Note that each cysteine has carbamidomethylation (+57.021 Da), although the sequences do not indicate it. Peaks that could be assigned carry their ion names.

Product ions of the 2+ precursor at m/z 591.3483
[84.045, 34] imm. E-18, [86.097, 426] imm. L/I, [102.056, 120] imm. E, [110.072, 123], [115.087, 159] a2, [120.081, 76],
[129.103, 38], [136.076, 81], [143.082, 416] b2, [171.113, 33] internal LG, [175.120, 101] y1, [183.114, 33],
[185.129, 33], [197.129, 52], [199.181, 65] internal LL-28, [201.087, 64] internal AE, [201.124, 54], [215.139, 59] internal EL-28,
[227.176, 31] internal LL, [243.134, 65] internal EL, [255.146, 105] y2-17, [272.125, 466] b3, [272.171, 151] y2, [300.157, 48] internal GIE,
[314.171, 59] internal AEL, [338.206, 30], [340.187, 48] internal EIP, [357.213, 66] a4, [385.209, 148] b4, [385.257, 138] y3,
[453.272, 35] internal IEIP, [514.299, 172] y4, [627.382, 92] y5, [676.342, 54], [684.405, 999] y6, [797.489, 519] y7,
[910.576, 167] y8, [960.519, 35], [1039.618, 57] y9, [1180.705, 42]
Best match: AAELLGIEIPR, secure, 99%
Monoisotopic mass: 1180.6816 Da
Backbone bonds with an ion: 9 of 10
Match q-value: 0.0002
Observed mass: 1180.682 Da

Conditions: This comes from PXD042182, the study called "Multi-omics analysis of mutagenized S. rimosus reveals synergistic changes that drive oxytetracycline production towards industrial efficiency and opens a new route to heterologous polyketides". The biological material was derived from Streptomyces rimosus subsp. rimosus. Experimental condition: material: cells. Proteins were cut into peptides with trypsin. The data come from Q Exactive HF. The peak lists were processed by MaxQuant, which moves fragments of known charge to their 1+ m/z.